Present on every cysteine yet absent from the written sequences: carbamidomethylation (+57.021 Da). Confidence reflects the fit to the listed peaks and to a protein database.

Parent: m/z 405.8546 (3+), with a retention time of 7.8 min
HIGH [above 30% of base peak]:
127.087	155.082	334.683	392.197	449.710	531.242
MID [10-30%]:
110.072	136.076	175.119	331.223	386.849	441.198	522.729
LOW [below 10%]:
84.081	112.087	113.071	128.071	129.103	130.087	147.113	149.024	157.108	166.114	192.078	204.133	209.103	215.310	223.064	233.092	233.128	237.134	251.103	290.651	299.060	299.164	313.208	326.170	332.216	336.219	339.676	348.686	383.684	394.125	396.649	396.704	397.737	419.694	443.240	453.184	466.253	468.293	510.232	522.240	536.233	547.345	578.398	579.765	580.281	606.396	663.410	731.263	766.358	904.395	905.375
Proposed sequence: GPYDDAHERR
Certainty: near certain
PTMs: none; Calculated monoisotopic mass: 1214.5428 Da; Cleavages seen: 8 of 9; Protein: VOC domain-containing protein (FRAAL4180, Q0RI50)
Fragment assignments:
* 110.072 = imm H
* 112.087 = imm R-NH3
* 127.087 = a2
* 136.076 = imm Y
* 155.082 = b2
* 157.108 = y1-H2O
* 166.114 = y2++
* 175.119 = y1
* 209.103 = int AH
* 290.651 = y4-NH3++
* 299.164 = y4++
* 313.208 = y2-H2O
* 326.170 = y5-NH3++
* 331.223 = y2
* 334.683 = y5++
* 383.684 = y6-NH3++
* 386.849 = y9+++
* 392.197 = y6++
* 394.125 = int YDD
* 441.198 = y7-NH3++
* 443.240 = y3-NH3
* 449.710 = y7++
* 522.240 = y8-H2O++
* 522.729 = y8-NH3++
* 531.242 = y8++
* 579.765 = y9++
* 766.358 = y6-NH3

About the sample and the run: The sample is from Frankia alni ACN14a. Proteins were cut into peptides with trypsin. Spectra were acquired on Q Exactive.